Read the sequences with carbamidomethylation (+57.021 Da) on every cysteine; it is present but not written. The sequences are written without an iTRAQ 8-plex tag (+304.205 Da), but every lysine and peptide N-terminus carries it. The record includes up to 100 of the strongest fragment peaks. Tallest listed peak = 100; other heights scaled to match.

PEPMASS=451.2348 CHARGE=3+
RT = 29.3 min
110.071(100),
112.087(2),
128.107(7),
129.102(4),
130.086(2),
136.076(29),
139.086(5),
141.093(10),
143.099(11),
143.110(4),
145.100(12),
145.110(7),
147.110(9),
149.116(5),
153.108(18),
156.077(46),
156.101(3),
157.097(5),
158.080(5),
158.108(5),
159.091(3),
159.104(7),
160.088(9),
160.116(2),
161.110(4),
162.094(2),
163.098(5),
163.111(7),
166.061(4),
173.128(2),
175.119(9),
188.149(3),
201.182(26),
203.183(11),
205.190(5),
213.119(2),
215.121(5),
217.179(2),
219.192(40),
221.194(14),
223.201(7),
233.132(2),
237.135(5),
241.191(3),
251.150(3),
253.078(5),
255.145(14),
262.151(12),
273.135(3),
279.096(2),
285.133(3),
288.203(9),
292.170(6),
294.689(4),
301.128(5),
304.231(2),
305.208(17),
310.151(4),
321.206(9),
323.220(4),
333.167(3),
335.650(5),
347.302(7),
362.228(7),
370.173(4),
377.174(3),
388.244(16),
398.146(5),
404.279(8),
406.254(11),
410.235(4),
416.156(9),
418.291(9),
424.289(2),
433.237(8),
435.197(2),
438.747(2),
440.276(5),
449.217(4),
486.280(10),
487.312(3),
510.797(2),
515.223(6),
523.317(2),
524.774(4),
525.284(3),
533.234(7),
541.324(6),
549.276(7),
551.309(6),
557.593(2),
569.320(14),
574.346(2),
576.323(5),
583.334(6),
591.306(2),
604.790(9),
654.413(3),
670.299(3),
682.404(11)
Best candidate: TYLHYDVH (prob. 99%)
Modified residues: only the fixed ones | Formula: C56[13C]7H90N15[15N]O17 | Theoretical neutral mass: 1350.6875 Da | Precursor error: -3.6 ppm | Share of listed intensity explained: 36% | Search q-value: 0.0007 | Neutral mass: 1350.683 Da | Specificity: one end was not made by the enzyme
Ions assigned:
- 156.077: y1
- 255.145: y2
- 370.173: y3
- 533.234: y4
- 670.299: y5
- 335.650: y5(2+)
- 406.254: b1
- 569.320: b2
- 682.404: b3
- 410.235: b4(2+)
- 549.276: b6(2+)
- 237.135: y2-H2O
- 515.223: y4-H2O
- 551.309: b2-H2O
- 541.324: a2
- 654.413: a3
- 416.156: internal-HYD
- 110.071: imm H
- 136.076: imm Y

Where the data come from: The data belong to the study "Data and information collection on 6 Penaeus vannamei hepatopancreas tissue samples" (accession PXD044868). Species of origin: Penaeus vannamei. The sample: material: hepatopancreas; treatment: white spot syndrome virus infection; time: 12 h post infection. Peptides were generated by digestion with trypsin. Instrument used: Q Exactive HF.